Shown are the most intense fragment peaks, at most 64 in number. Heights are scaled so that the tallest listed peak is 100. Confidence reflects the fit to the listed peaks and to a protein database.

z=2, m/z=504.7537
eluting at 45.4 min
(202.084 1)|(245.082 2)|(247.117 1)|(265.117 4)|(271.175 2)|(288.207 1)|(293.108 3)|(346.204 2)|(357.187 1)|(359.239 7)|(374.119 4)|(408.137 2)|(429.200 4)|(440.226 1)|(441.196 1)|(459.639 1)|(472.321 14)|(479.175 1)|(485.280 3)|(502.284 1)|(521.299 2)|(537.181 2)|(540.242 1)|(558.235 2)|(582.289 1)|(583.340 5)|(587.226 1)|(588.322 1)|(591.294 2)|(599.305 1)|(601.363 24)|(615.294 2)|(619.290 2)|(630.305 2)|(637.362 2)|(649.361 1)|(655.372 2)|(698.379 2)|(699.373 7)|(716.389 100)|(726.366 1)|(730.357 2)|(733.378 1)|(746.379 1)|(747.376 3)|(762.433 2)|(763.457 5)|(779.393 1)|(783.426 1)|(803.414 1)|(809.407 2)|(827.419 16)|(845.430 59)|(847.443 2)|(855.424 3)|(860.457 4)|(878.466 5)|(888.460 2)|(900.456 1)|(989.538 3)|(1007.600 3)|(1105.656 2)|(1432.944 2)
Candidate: YEN[Deamidated]ELALR
Chance of being right: 0.99
Modified residues: deamidation on N3 | Chemical formula: C44H69N11O16 | Theoretical neutral mass: 1007.4924 Da | Intensity explained: 70% | Backbone bonds with an ion: 5 of 7 | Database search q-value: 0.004 | Measured neutral mass: 1007.493 Da
Fragment ions:
mz,ion
359.239,y3 +ALR
472.321,y4 +L
601.363,y5 +E
716.389,y6 +N[Deamidated]
845.430,y7 +E
293.108,b2 +YE
408.137,b3 +N[Deamidated]
537.181,b4 +E
271.175,y2-NH3
698.379,y6-H2O
827.419,y7-H2O
265.117,a2
374.119,EN[Deamidated]E internal

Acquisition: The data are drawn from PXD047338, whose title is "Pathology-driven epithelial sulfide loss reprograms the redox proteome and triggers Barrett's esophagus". Sample source (organism): Homo sapiens. Conditions of this sample: material: esophageal biopsy. Protein cleavage by trypsin. Source instrument: timsTOF Pro 2.